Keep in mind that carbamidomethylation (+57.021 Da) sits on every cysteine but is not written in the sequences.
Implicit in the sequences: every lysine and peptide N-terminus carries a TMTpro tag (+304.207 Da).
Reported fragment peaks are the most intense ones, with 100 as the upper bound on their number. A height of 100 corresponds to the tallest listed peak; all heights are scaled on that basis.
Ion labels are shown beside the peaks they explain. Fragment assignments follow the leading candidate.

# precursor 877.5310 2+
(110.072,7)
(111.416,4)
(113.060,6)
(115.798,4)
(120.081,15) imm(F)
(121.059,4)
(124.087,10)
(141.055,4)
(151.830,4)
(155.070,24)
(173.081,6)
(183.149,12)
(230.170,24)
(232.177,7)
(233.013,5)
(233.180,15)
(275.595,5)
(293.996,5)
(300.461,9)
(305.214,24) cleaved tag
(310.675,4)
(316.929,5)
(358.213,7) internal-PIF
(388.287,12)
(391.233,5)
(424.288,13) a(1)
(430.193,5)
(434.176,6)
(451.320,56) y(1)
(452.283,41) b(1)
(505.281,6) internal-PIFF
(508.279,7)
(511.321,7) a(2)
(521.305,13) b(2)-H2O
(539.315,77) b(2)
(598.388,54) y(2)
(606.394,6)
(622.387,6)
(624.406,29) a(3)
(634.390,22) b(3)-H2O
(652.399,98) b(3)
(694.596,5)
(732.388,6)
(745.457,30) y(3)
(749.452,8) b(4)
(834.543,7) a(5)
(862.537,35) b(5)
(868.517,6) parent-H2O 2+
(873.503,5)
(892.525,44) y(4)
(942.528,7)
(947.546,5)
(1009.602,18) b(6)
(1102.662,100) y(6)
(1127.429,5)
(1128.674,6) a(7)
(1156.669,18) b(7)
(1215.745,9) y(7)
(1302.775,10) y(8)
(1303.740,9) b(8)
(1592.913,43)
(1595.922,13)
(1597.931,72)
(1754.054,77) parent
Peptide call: FSLPIFFFK
Estimated probability: 0.99
Mods: only the fixed ones | Elemental formula: C78[13C]14H134N12[15N]4O17 | Theoretical neutral mass: 1753.0464 Da | Matched intensity: 69% | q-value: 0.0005 | From protein: Dual serine/threonine and tyrosine protein kinase (DSTYK, A0A9F2KVK7) | Precursor neutral mass: 1753.047 Da

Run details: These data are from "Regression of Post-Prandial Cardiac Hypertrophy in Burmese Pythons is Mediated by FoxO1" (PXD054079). The biological source of the sample is Python bivittatus. Sample conditions: material: heart ventricle tissue; mixed: pooled feeding timepoints (TMT multiplex). The proteins underwent trypsin digestion. Instrument for these spectra: Q Exactive HF-X. The software merged each recognised isotope cluster into one peak at charge 1.